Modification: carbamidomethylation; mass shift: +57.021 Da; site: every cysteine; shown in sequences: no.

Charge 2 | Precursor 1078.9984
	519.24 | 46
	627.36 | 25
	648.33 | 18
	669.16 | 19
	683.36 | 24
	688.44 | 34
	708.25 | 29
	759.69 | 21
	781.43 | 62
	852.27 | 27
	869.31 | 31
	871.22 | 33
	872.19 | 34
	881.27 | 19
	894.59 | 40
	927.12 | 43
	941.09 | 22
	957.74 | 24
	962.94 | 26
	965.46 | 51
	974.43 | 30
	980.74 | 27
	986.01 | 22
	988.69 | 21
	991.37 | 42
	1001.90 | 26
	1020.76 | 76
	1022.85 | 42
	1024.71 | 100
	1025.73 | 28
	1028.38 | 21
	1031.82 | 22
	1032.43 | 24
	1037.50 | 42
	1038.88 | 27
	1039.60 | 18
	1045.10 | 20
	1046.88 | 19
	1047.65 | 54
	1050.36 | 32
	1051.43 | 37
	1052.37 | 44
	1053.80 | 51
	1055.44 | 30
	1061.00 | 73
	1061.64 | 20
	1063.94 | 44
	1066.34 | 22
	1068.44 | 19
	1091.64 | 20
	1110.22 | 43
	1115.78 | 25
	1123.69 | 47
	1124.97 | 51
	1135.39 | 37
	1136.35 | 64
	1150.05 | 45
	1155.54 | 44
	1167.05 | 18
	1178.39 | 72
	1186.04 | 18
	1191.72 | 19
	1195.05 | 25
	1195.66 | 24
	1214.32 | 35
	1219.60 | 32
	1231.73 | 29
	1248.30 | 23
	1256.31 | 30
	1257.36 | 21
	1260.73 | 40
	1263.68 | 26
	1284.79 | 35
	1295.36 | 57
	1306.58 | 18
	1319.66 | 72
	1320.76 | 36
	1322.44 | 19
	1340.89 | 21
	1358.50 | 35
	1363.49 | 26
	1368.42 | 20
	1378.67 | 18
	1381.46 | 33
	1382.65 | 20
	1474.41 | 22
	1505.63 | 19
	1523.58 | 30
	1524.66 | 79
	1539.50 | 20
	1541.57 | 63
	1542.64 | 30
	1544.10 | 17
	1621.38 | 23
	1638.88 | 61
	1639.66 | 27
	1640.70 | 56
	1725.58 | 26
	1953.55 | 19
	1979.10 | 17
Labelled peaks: 519.24 -> y5; 781.43 -> y7; 894.59 -> y8 or y16^2+; 965.46 -> y9; 1066.34 -> y10; 1091.64 -> b11; 1195.66 -> y11; 1263.68 -> b13; 1306.58 -> y12-18; 1381.46 -> y13; 1382.65 -> y13 isotope; 1505.63 -> b15-18; 1523.58 -> b15; 1541.57 -> y14; 1542.64 -> y14 isotope; 1638.88 -> b16; 1640.70 -> y15; 1725.58 -> b17
Hits:
1. LGAGAFVCGEETALM(ox)N(deam)SVEGK	95%
Chemical formula: C90H145N23O34S2
Theoretical neutral mass: 2155.9766 Da
Precursor mass error: +2.6 ppm
Bonds covered: 11 of 20
From protein: NADH dehydrogenase (B2M23_11930, A0AAC9QUJ7)

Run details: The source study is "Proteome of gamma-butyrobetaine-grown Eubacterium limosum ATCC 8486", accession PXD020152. Species of origin: Eubacterium limosum. Experimental condition: strain: ATCC 8486; genome: CP019962.1; material: cells; treatment: gamma-butyrobetaine as growth substrate; dose: 50 mM; medium: defined anaerobic low salt medium. Proteins were proteolysed with trypsin. Instrument: Orbitrap Fusion. MS2 resolution: low (0.5 m/z tolerance).